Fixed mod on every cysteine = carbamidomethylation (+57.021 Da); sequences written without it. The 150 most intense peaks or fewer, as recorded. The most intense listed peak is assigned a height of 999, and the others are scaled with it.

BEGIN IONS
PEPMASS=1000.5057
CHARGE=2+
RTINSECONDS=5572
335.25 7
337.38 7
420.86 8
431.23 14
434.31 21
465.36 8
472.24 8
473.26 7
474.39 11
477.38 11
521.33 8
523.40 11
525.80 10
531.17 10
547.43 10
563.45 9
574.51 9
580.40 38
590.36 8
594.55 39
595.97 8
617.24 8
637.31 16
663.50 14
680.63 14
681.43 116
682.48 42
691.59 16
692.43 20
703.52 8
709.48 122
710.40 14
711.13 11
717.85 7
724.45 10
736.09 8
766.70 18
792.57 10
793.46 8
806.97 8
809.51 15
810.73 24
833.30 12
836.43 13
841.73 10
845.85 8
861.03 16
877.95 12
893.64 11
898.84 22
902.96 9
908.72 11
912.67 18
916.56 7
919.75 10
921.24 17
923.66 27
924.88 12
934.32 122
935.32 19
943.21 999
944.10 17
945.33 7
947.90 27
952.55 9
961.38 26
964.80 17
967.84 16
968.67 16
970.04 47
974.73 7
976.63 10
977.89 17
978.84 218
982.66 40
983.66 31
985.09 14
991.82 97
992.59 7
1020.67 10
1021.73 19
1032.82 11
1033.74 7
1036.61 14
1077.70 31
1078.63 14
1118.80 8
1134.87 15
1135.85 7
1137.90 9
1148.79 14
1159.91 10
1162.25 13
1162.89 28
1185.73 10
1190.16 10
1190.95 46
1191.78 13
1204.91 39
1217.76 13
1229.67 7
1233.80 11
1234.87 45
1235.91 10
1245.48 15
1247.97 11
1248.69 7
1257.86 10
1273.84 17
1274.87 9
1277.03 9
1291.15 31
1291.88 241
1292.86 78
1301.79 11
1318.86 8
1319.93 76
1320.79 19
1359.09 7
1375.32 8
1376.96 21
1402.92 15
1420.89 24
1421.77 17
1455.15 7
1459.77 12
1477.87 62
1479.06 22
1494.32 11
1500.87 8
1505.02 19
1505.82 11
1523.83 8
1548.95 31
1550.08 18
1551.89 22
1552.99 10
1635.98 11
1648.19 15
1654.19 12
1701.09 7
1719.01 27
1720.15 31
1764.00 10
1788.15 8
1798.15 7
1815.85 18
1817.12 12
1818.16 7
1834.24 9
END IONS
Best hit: DR[+10.0083]AVAGEGPTLIETMTYR[+10.0083]
Chance of being right: 99%
Molecular formula: C72[13C]12H138N16[15N]8O29S
Theoretical neutral mass: 1998.9948 Da
Precursor mass error: +1.0 ppm
Share of listed intensity explained: 58%
Cleavages seen: 10 of 17
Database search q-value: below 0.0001
Protein: Pyruvate dehydrogenase E1 component subunit alpha (pdhA, P60089)
Species: Staphylococcus aureus
Measured neutral mass: 1998.997 Da
Interpreted peaks: 434.31 = b4-H2O, 681.43 = y5, 682.48 = y5 13C, 692.43 = b7-NH3, 709.48 = b7, 710.40 = b7 13C, 810.73 = y6, 923.66 = y7, 934.32 = y17-H2O 2+, 943.21 = y17 2+, 991.82 = precursor-H2O 2+, 1077.70 = b11, 1078.63 = b11 13C, 1162.89 = a12, 1190.95 = b12, 1191.78 = b12 13C, 1234.87 = y10, 1235.91 = y10 13C, 1291.88 = y11, 1292.86 = y11 13C, 1319.93 = b13, 1320.79 = b13 13C, 1477.87 = y13, 1479.06 = y13 13C, 1548.95 = y14, 1550.08 = y14 13C, 1551.89 = b15, 1552.99 = b15 13C, 1719.01 = y16, 1720.15 = y16 13C

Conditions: Source species: Staphylococcus aureus subsp. aureus str. Newman. Protein cleavage by trypsin. Ion dissociation was performed by CID. Low-resolution MS/MS; allow 0.5 m/z on fragment masses.